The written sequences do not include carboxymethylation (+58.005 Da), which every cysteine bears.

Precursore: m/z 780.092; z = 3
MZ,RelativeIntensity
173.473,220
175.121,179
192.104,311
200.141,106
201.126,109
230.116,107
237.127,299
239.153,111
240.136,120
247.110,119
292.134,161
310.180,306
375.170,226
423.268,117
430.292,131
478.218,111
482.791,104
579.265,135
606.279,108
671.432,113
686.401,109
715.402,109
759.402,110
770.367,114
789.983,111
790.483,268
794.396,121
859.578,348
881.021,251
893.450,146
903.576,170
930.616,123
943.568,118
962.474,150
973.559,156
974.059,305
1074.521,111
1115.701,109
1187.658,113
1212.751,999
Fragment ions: 1212.751: y11+, 859.578: y7+, 310.180: y2+, 974.059: y16++ M+1, 237.127: a2+, 790.483: y14-NH3++, 375.170: b3-H2O+, 292.134: int YQ, 973.559: y16++, 579.265: b4+, 430.292: y7++, 930.616: y8+, 247.110: b2-H2O+, 423.268: y3+, 478.218: int QWY, 1115.701: y10+, 606.279: int QWYQ, 230.116: int TQ
Possible identities:
1. YTQWYQQKPGQAPLLLIYK (confidence 0.90)
Modified residues: none; Chemical formula: C113H168N26O28; Monoisotopic mass: 2337.2521 Da; Bonds covered: 8 of 18; Order not fixed by the main ion series: Y1-Q3, Y5-K8, G10-Q11, P13-L16, Y18-K19

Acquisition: The sample was sourced from Sus scrofa. Sample details: material: small intestinal submucosa; treatment: decellularized (commercial). The proteins underwent trypsin digestion. The instrument used was Orbitrap Fusion.